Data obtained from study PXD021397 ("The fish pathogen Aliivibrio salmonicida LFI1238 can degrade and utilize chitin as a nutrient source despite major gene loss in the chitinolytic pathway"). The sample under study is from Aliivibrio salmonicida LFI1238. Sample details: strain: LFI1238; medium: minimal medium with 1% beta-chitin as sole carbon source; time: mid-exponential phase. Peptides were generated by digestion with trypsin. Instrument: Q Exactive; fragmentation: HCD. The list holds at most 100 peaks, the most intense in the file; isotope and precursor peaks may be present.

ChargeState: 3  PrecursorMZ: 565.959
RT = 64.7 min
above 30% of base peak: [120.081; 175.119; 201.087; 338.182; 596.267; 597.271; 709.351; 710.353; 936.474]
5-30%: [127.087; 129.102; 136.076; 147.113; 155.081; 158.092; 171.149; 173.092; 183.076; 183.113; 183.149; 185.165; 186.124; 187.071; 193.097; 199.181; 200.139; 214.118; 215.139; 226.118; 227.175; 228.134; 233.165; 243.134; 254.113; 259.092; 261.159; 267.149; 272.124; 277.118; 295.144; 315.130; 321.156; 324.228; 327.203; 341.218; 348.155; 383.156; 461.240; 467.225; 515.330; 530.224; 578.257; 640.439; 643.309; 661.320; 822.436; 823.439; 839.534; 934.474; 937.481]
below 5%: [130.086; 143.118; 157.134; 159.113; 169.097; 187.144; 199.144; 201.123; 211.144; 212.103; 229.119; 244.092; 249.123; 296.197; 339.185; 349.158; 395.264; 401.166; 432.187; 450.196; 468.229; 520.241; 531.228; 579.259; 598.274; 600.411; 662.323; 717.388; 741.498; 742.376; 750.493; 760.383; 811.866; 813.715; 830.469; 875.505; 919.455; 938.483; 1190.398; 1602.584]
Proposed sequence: EAAEFLVNLIEEYR
Certainty: 0.99
Mods: none
Chemical formula: C77H118N18O25
Cleavages seen: 11 of 13
Protein match: Esterase YqiA (VSAL_I2671, B6ELZ2)
Position in protein: 49-62
Taxon: Aliivibrio salmonicida
Ion assignments: {"175.119": "y1", "338.182": "y2", "467.225": "y3", "596.267": "y4", "709.351": "y5", "822.436": "y6", "936.474": "y7", "201.087": "b2", "272.124": "b3", "401.166": "b4", "661.320": "b6", "760.383": "b7", "158.092": "y1-NH3", "321.156": "y2-NH3", "450.196": "y3-NH3", "578.257": "y4-H2O", "919.455": "y7-NH3", "183.076": "b2-H2O", "254.113": "b3-H2O", "383.156": "b4-H2O", "530.224": "b5-H2O", "643.309": "b6-H2O", "742.376": "b7-H2O", "173.092": "a2", "186.124": "internal VN-CO", "199.181": "internal LI-CO", "200.139": "internal NL-CO", "214.118": "internal VN", "215.139": "internal IE-CO", "227.175": "internal LI", "228.134": "internal NL", "233.165": "internal FL-CO", "243.134": "internal IE", "249.123": "internal EF-CO", "259.092": "internal EE", "261.159": "internal FL", "277.118": "internal EF", "327.203": "internal LVN", "341.218": "internal NLI", "348.155": "internal AEF", "461.240": "internal AEFL", "120.081": "immonium F", "136.076": "immonium Y", "339.185": "y2 isotope", "349.158": "internal AEF isotope", "468.229": "y3 isotope", "531.228": "b5-H2O isotope", "579.259": "y4-H2O isotope", "597.271": "y4 isotope", "598.274": "y4 2nd isotope", "662.323": "b6 isotope", "710.353": "y5 isotope", "823.439": "y6 isotope", "937.481": "y7 isotope", "938.483": "y7 2nd isotope"}